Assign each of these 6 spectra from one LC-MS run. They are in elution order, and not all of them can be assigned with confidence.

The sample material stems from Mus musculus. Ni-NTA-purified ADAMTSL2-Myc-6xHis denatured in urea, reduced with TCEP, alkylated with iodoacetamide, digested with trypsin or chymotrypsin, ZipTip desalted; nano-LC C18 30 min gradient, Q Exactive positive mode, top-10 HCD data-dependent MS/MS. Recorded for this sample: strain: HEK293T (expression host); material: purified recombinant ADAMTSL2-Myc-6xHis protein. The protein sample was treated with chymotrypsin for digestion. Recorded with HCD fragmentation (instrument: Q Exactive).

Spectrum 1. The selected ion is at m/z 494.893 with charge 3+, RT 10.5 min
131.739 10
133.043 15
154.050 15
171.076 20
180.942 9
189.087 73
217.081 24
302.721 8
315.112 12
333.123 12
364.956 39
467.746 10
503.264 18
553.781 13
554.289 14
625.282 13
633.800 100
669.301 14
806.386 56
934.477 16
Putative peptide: SEC[Carbamidomethyl]TAKC[Carbamidomethyl]GERSVV
ID confidence: highly likely, 90%
Next best: none in contention
Fragment assignments: y11++ (633.800); a2 (189.087); y7 (806.386); b2 (217.081); y9++ (503.264); y8 (934.477); imm(C(cam)) (133.043); y10++ (553.781); y11-NH3++ (625.282); internal C[Carbamidomethyl]TA (333.123); internal C[Carbamidomethyl]TA-H2O (315.112); y8++ (467.746)

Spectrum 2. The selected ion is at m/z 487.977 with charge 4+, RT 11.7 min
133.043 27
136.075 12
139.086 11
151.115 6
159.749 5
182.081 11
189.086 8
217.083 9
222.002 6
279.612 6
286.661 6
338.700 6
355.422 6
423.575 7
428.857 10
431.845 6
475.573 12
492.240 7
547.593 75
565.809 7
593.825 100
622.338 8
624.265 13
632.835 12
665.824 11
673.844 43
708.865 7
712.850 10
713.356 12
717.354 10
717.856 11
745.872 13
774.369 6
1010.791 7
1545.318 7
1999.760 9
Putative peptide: [Carbamidomethyl]-GPC[Carbamidomethyl]SGSC[Carbamidomethyl]GQGRTIRHVY
ID confidence: less likely, 35%
Next best: none in contention
Fragment assignments: y10++ (593.825); y11++ (673.844); imm(C(cam)) (133.043); y13++ (745.872); imm(Y) (136.075); y12++ isotope (717.856); y1 (182.081); y12++ (717.354)

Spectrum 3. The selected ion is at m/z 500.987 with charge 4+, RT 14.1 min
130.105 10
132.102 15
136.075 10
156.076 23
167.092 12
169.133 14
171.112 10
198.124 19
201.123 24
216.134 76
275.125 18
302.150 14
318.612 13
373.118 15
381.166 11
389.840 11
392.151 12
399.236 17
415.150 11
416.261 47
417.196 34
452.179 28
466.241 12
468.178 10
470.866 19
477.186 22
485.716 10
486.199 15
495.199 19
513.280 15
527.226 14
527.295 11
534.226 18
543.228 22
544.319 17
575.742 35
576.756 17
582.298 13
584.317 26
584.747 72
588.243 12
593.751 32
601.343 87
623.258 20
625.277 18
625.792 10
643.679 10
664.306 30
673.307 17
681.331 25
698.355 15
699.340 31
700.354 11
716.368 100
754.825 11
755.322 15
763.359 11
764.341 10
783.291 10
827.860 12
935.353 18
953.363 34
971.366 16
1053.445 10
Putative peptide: SKPC[Carbamidomethyl]DLHC[Carbamidomethyl]STVDGQRQL
ID confidence: almost certain, 99%
Next best: none in contention
Fragment assignments: y6 (716.368); y5 (601.343); b2 (216.134); b10-H2O++ (584.747); y3 (416.261); b10++ (593.751); y6-NH3 (699.340); y5-NH3 (584.317); internal TV (201.123); b9++ (543.228); internal PC[Carbamidomethyl]DLH (623.258); b2-H2O (198.124); b9-H2O++ (534.226); y3-NH3 (399.236); y4 (544.319); y6-H2O (698.355); y1 (132.102); internal PC[Carbamidomethyl]D (373.118); internal PC[Carbamidomethyl]DL (486.199); b5 (588.243); y4-NH3 (527.295); internal PC[Carbamidomethyl]DLHC[Carbamidomethyl] (783.291)

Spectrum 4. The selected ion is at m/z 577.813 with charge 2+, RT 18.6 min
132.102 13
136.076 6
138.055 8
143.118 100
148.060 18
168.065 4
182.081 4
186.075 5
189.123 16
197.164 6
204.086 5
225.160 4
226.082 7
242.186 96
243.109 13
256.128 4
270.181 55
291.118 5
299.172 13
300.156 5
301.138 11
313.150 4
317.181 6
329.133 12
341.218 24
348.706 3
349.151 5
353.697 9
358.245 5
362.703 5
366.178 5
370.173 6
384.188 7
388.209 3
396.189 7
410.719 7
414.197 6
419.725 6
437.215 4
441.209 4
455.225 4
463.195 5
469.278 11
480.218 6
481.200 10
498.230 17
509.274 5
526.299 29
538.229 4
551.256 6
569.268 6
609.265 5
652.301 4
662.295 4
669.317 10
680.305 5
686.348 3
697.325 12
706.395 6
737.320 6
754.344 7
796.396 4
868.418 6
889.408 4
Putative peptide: [Carbamidomethyl]-IVAQGPTNQGL
ID confidence: more likely than not, 70%
Next best: none in contention
Fragment assignments: a1 (143.118); a2 (242.186); b2 (270.181); b5 (526.299); b3 (341.218); internal PTNQG (498.230); y2 (189.123); y3-H2O (299.172); internal NQ (243.109); y1 (132.102); b4 (469.278); y7-NH3 (669.317); internal QGPT (384.188); internal GPTN (370.173); y4-NH3 (414.197); y3 (317.181); y9-NH3 (868.418); b7-H2O (706.395); b5-NH3 (509.274); y3-NH3 (300.156); y8-H2O (796.396); internal GPT (256.128); internal PTN (313.150); internal PTNQ (441.209); y7 (686.348)

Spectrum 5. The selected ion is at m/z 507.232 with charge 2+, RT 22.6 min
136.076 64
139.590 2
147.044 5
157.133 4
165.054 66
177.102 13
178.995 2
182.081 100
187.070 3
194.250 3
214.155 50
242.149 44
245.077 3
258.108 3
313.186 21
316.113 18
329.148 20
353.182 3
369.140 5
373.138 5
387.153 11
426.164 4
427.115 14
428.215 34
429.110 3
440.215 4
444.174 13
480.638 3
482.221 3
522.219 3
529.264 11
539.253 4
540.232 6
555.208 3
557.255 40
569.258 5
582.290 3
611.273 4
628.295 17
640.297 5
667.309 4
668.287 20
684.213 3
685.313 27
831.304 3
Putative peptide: [Carbamidomethyl]-ALADEAGFY
ID confidence: more likely than not, 75%
Next best: none in contention
Fragment assignments: y1 (182.081); imm(Y) (136.076); a2 (214.155); b2 (242.149); b5 (557.255); b4 (428.215); b7 (685.313); b3 (313.186); y2 (329.148); internal ADE (316.113); b6 (628.295); internal ADEA (387.153); a5 (529.264); b7-H2O (667.309); internal DE (245.077); internal EAG (258.108); internal AD (187.070)

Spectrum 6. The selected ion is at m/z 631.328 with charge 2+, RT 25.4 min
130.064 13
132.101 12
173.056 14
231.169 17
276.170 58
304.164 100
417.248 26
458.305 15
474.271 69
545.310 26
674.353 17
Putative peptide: [Carbamidomethyl]-VFLGAEDGGQVL
ID confidence: more likely than not, 75%
Next best: none in contention
Fragment assignments: b2 (304.164); b4 (474.271); a2 (276.170); b3 (417.248); b5 (545.310); y2 (231.169); b6 (674.353); internal DG (173.056); y1 (132.101)